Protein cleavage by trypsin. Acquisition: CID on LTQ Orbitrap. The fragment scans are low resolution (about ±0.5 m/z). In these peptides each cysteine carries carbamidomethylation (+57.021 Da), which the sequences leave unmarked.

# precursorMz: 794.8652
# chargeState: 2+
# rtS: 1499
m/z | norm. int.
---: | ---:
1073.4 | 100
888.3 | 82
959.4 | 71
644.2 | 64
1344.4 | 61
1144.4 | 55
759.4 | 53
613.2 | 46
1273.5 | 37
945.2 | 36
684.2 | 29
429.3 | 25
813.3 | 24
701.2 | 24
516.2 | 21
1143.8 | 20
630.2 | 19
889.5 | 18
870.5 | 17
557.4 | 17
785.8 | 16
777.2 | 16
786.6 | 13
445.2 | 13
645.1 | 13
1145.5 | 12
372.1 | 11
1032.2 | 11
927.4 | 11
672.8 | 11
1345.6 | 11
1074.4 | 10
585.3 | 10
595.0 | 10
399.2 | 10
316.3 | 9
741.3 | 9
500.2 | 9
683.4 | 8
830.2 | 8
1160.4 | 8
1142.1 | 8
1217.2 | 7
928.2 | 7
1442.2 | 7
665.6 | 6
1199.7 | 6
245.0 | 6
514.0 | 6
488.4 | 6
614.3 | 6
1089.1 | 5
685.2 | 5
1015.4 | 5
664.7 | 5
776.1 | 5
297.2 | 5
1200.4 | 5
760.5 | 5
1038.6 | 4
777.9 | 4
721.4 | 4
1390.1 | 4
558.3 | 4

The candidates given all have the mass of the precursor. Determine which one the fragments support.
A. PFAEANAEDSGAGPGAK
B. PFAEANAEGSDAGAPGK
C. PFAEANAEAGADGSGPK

The peptide is PFAEANAEDSGAGPGAK (A).

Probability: 99%
Peak identities:
mz,ion
1073.4,y12
888.3,y10
959.4,y11
644.2,y8
1344.4,y15
1144.4,y13
759.4,y9
613.2,b6-17
1273.5,y14
945.2,b9
684.2,b7-17
429.3,y5
813.3,b8-17
701.2,b7
516.2,b5
630.2,b6
889.5,y10 M+1
557.4,y7
785.8,parent-18^2
445.2,b4
645.1,y8 M+1
1145.5,y13 M+1
372.1,y4
927.4,b9-18
672.8,y15^2
1074.4,y12 M+1
316.3,b3
741.3,y9-18
500.2,y6
830.2,b8
1160.4,b12
928.2,b9-18 M+1
245.0,b2
614.3,b6-17 M+1
685.2,b7-17 M+1
1015.4,b10-17
1200.4,b13-17
760.5,y9 M+1
558.3,y7 M+1